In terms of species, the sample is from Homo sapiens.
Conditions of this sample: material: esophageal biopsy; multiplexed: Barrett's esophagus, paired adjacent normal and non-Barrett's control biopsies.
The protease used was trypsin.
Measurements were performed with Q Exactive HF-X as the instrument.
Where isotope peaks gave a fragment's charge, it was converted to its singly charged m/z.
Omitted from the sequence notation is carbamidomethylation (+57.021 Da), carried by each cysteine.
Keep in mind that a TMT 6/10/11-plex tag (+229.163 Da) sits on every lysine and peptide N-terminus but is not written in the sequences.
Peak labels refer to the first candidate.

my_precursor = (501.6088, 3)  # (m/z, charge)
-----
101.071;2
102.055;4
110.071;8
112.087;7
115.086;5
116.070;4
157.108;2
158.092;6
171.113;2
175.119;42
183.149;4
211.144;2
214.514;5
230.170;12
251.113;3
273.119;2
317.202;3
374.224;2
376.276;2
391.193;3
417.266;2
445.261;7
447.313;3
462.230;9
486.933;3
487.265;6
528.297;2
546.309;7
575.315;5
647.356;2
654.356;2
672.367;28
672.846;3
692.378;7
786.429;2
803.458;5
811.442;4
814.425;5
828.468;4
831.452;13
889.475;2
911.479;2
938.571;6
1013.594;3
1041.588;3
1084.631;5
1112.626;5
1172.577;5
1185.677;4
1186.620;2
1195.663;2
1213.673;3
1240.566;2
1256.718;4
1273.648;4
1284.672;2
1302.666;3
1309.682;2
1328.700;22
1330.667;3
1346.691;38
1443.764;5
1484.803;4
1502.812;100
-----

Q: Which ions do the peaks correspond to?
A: {"175.119": "y1", "391.193": "y3", "462.230": "y4", "575.315": "y5", "672.367": "y6", "828.468": "y7", "1186.620": "y10", "317.202": "b1", "445.261": "b2", "546.309": "b3", "831.452": "b5", "1041.588": "b7", "1112.626": "b8", "1213.673": "b9", "1328.700": "b10", "157.108": "y1-H2O", "158.092": "y1-NH3", "273.119": "y2-NH3", "654.356": "y6-H2O", "811.442": "y7-NH3", "528.297": "b3-H2O", "814.425": "b5-NH3", "911.479": "b6-NH3", "1195.663": "b9-H2O", "417.266": "a2", "803.458": "a5", "1013.594": "a7", "1084.631": "a8", "1185.677": "a9", "1502.812": "precursor", "101.071": "immonium Q", "102.055": "immonium E", "112.087": "immonium R-NH3", "230.170": "whole tag"}

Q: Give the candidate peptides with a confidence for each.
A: SQTERPLATDR
Probability: 99%

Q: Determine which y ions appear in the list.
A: y1, y3, y4, y5, y6, y7 and y10.

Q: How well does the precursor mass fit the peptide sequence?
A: Theoretical m/z 501.6090; mass error -0.4 ppm.